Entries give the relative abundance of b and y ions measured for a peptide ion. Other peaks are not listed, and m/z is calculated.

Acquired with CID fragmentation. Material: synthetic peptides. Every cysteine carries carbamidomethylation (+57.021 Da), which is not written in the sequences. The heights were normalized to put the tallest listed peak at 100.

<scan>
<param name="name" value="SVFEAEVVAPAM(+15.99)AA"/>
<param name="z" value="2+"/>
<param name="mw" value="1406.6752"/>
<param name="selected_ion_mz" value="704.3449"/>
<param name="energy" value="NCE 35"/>
<MZ>308.127 334.176 463.219 476.217 534.256 547.254 646.323 663.298 745.391 762.367 861.435 874.434 932.472 945.471 1029.525 1074.514 1247.598</MZ>
<h>1.0 3.0 4.0 64.0 3.0 100.0 57.0 39.0 35.0 16.0 86.0 7.0 44.0 6.0 1.0 1.0 5.0</h>
<ann>"y3" "b3" "b4" "y5" "b5" "y6" "y7" "b6" "y8" "b7" "b8" "y9" "b9" "y10" "b10" "y11" "b12"</ann>
</scan>

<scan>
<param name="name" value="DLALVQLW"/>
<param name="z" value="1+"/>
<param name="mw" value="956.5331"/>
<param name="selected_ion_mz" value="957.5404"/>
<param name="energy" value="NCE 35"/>
<MZ>300.155 318.181 413.239 446.240 512.308 545.308 640.366 658.392 729.429 753.451 842.513</MZ>
<h>3.0 1.0 6.0 4.0 15.0 4.0 19.0 4.0 5.0 100.0 1.0</h>
<ann>"b3" "y2" "b4" "y3" "b5" "y4" "b6" "y5" "y6" "b7" "y7"</ann>
</scan>

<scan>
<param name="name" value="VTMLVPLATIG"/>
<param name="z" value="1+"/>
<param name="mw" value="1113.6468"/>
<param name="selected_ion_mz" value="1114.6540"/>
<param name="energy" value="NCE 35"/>
<MZ>544.316 571.345 641.369 670.413 754.453 783.497 825.490 926.538 1039.622</MZ>
<h>2.4 23.2 4.9 1.2 2.4 2.4 14.6 32.9 100.0</h>
<ann>"b5" "y6" "b6" "y7" "b7" "y8" "b8" "b9" "b10"</ann>
</scan>

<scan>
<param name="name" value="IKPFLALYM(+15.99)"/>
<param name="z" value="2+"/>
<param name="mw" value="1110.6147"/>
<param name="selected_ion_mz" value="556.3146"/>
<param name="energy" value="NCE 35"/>
<MZ>166.053 242.186 329.117 392.260 442.201 473.792 486.307 499.773 513.238 599.392 626.322 670.429 783.513 870.443 946.576 998.538</MZ>
<h>4.0 19.0 17.0 2.0 15.0 4.0 4.0 6.0 21.0 11.0 6.0 16.0 20.0 100.0 18.0 1.0</h>
<ann>"y1" "b2" "y2" "b7++" "y3" "b8++" "b4" "y8++" "y4" "b5" "y5" "b6" "b7" "y7" "b8" "y8"</ann>
</scan>